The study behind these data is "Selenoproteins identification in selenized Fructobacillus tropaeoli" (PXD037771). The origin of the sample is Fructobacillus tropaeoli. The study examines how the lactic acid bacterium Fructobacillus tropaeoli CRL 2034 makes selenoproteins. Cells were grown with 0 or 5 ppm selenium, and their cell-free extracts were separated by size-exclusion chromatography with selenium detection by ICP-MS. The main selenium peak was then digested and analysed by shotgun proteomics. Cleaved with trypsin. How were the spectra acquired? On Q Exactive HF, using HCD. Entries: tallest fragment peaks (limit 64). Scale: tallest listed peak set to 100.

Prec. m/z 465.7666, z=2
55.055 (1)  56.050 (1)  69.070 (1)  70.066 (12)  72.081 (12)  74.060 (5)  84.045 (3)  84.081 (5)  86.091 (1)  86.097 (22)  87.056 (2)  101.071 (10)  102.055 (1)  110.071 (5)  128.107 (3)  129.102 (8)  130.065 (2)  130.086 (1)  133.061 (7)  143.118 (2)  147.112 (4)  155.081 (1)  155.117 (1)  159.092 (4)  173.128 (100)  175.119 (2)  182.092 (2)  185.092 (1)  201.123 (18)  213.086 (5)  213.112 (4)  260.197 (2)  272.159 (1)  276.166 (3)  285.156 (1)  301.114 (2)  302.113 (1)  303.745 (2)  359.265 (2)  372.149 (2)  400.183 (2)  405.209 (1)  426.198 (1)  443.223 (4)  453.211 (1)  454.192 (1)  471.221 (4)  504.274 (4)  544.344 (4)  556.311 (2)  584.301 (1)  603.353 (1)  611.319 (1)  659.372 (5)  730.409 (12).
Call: TAVDVAQVK
Confidence: more likely than not, 75%
Not ruled out: TVADVAQVK (less likely, 15%)
Fragment annotation (top candidate): imm V at 72.08; a_1 at 74.06; imm Q-NH3 at 84.05; imm K-NH3 at 84.08; imm Q at 101.07; y_1-H2O at 129.10; y_1-NH3 at 130.09; y_1 at 147.11; b_2-H2O at 155.08; b_3 at 272.16; y_5 at 544.34; y_6 at 659.37